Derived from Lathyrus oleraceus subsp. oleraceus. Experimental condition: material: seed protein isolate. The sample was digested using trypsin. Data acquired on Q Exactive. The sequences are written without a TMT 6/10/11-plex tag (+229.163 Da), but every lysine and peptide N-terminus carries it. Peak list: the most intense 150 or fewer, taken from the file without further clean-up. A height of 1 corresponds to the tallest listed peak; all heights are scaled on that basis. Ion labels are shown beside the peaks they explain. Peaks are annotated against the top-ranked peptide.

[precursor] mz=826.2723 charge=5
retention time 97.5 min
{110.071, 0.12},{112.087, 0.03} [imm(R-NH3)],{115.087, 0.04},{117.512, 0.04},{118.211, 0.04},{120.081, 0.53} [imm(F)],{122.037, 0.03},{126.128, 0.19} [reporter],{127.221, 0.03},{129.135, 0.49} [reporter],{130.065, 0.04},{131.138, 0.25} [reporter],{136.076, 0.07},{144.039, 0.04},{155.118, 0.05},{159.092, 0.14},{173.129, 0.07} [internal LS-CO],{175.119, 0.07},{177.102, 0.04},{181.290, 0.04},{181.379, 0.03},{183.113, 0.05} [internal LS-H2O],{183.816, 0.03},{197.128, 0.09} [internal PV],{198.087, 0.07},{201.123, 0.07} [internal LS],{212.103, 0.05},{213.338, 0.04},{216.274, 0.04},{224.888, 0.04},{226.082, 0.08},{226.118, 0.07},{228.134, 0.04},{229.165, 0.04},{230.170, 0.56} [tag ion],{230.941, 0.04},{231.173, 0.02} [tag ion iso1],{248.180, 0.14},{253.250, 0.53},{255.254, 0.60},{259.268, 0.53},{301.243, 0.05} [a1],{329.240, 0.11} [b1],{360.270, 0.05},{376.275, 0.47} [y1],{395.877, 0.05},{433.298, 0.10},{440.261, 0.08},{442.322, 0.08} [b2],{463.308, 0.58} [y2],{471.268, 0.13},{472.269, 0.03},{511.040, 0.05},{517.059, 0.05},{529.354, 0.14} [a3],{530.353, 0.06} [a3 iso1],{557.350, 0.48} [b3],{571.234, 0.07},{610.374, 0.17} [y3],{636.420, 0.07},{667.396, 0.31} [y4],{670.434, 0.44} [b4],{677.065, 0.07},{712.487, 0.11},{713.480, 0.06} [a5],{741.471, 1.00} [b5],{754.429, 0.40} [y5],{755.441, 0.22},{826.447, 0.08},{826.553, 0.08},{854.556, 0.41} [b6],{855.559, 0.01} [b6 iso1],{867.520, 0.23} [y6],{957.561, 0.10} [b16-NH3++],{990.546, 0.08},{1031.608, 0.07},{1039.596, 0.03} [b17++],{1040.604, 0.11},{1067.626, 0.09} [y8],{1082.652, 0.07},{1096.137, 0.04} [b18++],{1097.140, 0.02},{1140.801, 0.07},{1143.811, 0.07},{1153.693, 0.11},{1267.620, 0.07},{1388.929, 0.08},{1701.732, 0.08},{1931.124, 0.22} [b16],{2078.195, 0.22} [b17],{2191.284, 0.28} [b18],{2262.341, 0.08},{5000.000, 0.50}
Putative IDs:
#1 VLDLAIPVNRPGQIQSFLLSGNQNQQSILSGFSK, uncertain, 45%
#2 VLDLAIPVNRPGQLQSFLLSGNQNQQSILSGFSK, uncertain, 45%
Observed mass: 4126.325 Da